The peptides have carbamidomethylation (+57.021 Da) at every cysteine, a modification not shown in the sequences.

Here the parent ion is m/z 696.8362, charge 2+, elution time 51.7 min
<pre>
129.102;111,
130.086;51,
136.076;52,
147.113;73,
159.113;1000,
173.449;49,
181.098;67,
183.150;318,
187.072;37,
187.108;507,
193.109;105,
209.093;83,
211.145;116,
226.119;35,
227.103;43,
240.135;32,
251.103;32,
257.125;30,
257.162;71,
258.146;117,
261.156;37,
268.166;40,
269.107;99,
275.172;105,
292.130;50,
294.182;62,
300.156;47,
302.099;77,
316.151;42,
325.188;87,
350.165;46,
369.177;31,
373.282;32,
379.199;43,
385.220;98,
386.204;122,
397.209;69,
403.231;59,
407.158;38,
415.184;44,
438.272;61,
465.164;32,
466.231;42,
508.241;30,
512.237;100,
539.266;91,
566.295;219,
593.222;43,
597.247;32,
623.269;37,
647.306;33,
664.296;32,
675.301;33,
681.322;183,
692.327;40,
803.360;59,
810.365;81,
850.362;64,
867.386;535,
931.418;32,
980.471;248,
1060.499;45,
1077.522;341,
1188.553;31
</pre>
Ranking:
* SVEPLGEDYQQK 99%
Molecular formula: C60H93N15O23
Precursor mass error: +0.7 ppm
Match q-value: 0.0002
From protein: Oligopeptidase F (pepF, D5REC7)
Neutral mass: 1391.658 Da
Identified fragments: 147.113 (y1) | 275.172 (y2) | 403.231 (y3) | 566.295 (y4) | 681.322 (y5) | 810.365 (y6) | 867.386 (y7) | 980.471 (y8) | 1077.522 (y9) | 539.266 (y9²⁺) | 187.108 (b2) | 316.151 (b3) | 129.102 (y1-H2O) | 130.086 (y1-NH3) | 257.162 (y2-H2O) | 258.146 (y2-NH3) | 385.220 (y3-H2O) | 386.204 (y3-NH3) | 664.296 (y5-NH3) | 850.362 (y7-NH3) | 1060.499 (y9-NH3) | 1188.553 (y10-H2O) | 159.113 (a2) | 183.150 (internal PL-CO) | 187.072 (internal GE) | 209.093 (internal EP-H2O) | 211.145 (internal PL) | 227.103 (internal EP) | 257.125 (internal QQ) | 268.166 (internal PLG) | 292.130 (internal YQ) | 300.156 (internal LGE) | 302.099 (internal GED) | 397.209 (internal EPLG) | 407.158 (internal DYQ) | 415.184 (internal LGED) | 465.164 (internal GEDY) | 512.237 (internal PLGED) | 675.301 (internal PLGEDY) | 136.076 (Imm-Y)

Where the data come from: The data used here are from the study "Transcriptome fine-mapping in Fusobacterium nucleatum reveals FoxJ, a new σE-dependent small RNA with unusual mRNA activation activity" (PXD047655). Taxon: Fusobacterium nucleatum subsp. nucleatum ATCC 23726. Conditions of this sample: strain: ATCC 23726; material: cells; genome: NZ_CP028109.1. Peptides were generated by digestion with trypsin. Acquisition details: instrument Orbitrap Fusion, fragmentation HCD.